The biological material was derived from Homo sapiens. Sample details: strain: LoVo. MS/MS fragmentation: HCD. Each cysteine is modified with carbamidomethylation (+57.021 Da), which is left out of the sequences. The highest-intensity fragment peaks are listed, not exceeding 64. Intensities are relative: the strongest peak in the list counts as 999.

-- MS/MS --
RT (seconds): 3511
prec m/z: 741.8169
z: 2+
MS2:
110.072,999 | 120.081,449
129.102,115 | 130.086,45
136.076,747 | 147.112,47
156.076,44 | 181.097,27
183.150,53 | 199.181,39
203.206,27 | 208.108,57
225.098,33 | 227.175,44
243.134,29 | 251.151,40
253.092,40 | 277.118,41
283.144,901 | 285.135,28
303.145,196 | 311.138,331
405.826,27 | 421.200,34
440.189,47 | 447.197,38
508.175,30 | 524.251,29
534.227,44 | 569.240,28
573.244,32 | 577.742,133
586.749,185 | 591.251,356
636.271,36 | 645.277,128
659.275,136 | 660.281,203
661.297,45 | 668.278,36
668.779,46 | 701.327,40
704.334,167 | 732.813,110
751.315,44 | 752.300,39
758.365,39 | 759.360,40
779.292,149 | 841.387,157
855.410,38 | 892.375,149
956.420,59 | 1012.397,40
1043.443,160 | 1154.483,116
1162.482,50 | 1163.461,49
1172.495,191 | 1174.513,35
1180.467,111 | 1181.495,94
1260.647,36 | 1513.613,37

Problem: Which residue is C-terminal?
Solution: Phenylalanine, written F.

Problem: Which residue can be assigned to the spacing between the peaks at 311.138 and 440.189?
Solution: Gap 129.051: glutamate (E), residue mass 129.043.

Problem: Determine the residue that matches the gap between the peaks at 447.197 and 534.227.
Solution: Gap of 87.030 observed, consistent with residue mass 87.032 for serine (S).

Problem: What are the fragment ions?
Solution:
110.072 imm H
120.081 imm F
136.076 imm Y
225.098 internal SH
251.151 internal HL
253.092 internal DH
277.118 internal FE
283.144 a2
285.135 y2-H2O
303.145 y2
311.138 b2
421.200 y8 2+
440.189 b3
447.197 y4
534.227 y5
573.244 y6-H2O
577.742 y11-H2O 2+
586.749 y11 2+
591.251 y6
659.275 b12 2+
660.281 y12 2+
704.334 y7
732.813 precursor-H2O 2+
779.292 b6
841.387 y8
892.375 b7
956.420 y9
1043.443 y10
1154.483 y11-H2O
1162.482 b11-H2O
1172.495 y11

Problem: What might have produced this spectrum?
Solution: {"YFESDHLGSGSHF": "very high, 99%"}

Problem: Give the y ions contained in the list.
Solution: y2, y4, y5, y6, y7, y8, y9, y10, y11 and y12.